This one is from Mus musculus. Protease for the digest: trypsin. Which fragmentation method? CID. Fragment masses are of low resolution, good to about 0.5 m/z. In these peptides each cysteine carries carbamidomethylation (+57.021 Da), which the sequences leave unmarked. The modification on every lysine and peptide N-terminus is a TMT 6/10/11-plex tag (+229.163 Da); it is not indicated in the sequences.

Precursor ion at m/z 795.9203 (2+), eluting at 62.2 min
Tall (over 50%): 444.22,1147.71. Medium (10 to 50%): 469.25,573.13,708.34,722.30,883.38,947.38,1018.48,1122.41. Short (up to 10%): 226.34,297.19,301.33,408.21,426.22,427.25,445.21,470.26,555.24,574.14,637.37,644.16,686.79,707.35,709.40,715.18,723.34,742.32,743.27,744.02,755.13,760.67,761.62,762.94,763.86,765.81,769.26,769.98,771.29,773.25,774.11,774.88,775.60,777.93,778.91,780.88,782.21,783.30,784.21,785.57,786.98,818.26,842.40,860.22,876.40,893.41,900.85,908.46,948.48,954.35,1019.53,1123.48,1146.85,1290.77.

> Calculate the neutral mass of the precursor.
The m/z less the proton mass (1.00728), all multiplied by 2, is 1589.826 Da.

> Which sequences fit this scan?
APAPAAPAAAEPQAE
Estimated confidence: firm, 99%

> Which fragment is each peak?
426.22: y4-H2O
444.22: y4
445.21: y4 13C
469.25: b3
470.26: b3 13C
555.24: y5-H2O
573.13: y5
574.14: y5 13C
637.37: b5
644.16: y6
708.34: b6
709.40: b6 13C
715.18: y7
769.26: y8-NH3
786.98: prec-H2O²⁺
876.40: b8
883.38: y9
947.38: b9
948.48: b9 13C
954.35: y10
1018.48: b10
1019.53: b10 13C
1122.41: y12
1123.48: y12 13C
1147.71: b11

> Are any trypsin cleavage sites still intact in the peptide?
There are none.